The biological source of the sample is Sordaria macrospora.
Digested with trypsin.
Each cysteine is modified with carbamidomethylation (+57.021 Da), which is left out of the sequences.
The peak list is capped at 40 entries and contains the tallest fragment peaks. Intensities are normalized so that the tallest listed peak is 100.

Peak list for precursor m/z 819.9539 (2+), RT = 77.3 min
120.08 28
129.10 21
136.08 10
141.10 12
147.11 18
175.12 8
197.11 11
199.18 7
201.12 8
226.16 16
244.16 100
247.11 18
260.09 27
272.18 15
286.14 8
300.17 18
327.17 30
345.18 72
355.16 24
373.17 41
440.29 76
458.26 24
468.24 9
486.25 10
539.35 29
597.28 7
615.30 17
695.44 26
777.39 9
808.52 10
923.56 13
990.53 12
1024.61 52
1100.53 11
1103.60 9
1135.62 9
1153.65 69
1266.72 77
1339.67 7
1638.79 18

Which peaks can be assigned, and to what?
mz,ion
147.11,y1
244.16,y2
440.29,y4
539.35,y5
695.44,y7
808.52,y8
923.56,y9
1024.61,y10
1153.65,y11
1266.72,y12
260.09,b3
373.17,b4
486.25,b5
615.30,b6
1100.53,b11
129.10,y1-H2O
226.16,y2-H2O
1135.62,y11-H2O
355.16,b4-H2O
468.24,b5-H2O
597.28,b6-H2O
345.18,a4
458.26,a5
286.14,int(N(deam)GI)

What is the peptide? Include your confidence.
SN(deam)GIIETDLGVVPVPK (confidence 98%)

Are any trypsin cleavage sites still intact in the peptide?
None present.

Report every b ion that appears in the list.
b3, b4, b5, b6 and b11.